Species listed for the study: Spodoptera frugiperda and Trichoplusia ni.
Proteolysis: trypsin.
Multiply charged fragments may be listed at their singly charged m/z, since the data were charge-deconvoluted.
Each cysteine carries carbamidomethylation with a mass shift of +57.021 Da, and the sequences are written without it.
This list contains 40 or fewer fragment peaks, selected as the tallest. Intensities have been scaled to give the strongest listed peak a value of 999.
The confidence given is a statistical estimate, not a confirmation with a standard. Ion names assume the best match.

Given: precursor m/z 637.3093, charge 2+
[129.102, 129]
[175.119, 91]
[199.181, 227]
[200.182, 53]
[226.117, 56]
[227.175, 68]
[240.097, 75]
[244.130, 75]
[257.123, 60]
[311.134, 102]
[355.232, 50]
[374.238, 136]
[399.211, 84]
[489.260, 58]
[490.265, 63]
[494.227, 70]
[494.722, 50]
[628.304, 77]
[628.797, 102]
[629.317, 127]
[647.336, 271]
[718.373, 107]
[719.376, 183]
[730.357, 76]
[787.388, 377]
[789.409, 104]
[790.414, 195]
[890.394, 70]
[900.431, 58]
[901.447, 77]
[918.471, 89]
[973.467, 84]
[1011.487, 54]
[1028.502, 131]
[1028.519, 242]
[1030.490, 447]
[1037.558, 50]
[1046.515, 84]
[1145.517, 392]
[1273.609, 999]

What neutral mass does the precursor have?
Mass (neutral) 1272.604 Da, computed as (m/z − 1.00728) × 2.

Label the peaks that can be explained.
- 175.119: y1
- 226.117: b2-H2O
- 244.130: b2
- 399.211: y3
- 628.304: prec-H2O²⁺
- 628.797: prec-NH3²⁺
- 629.317: y5
- 787.388: y7
- 973.467: y8
- 1030.490: y9
- 1145.517: y10
- 1273.609: prec

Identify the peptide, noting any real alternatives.
KN(+0.98)GWGTMVSHR, near certain